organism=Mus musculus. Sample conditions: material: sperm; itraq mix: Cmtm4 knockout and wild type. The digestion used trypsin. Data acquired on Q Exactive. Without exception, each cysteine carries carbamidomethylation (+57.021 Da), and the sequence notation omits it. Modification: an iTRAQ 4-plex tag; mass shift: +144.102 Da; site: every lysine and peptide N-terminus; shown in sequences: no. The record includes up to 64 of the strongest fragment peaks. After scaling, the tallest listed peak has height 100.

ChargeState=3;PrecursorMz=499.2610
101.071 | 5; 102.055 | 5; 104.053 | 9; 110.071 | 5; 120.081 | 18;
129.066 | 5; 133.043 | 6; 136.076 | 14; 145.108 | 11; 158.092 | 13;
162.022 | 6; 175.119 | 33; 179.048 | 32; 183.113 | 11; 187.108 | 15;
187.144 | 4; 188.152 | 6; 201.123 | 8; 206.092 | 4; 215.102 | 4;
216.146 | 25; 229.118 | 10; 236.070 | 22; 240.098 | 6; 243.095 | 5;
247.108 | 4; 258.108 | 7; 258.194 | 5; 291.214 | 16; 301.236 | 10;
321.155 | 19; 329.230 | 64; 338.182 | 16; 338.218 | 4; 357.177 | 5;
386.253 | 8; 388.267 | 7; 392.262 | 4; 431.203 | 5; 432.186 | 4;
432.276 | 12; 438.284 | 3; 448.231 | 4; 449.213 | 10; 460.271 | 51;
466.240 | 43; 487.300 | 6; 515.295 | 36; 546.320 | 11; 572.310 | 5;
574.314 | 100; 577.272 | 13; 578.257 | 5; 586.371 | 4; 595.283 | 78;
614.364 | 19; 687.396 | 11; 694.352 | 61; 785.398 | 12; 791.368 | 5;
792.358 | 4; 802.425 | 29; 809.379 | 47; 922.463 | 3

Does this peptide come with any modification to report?
No modification to report.

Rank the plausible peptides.
AIMNLDVEQYR
Chance of being right: 99%

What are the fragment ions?
101.07: imm Q; 102.06: imm E; 104.05: imm M; 136.08: imm Y; 145.11: tag ion; 158.09: y1-NH3; 175.12: y1; 187.11: internal DV-CO; 188.15: a1; 201.12: internal LD-CO; 215.10: internal DV; 216.15: b1; 229.12: internal LD; 240.10: internal EQ-H2O; 258.11: internal EQ; 301.24: a2; 321.16: y2-NH3; 329.23: b2; 338.18: y2; 357.18: internal VEQ; 432.28: a3; 448.23: y3-H2O; 449.21: y3-NH3; 460.27: b3; 466.24: y3; 546.32: a4; 574.31: b4; 577.27: y4-H2O; 578.26: y4-NH3; 595.28: y4; 687.40: b5; 694.35: y5; 785.40: b6-NH3; 791.37: y6-H2O; 792.36: y6-NH3; 802.43: b6; 809.38: y6; 922.46: y7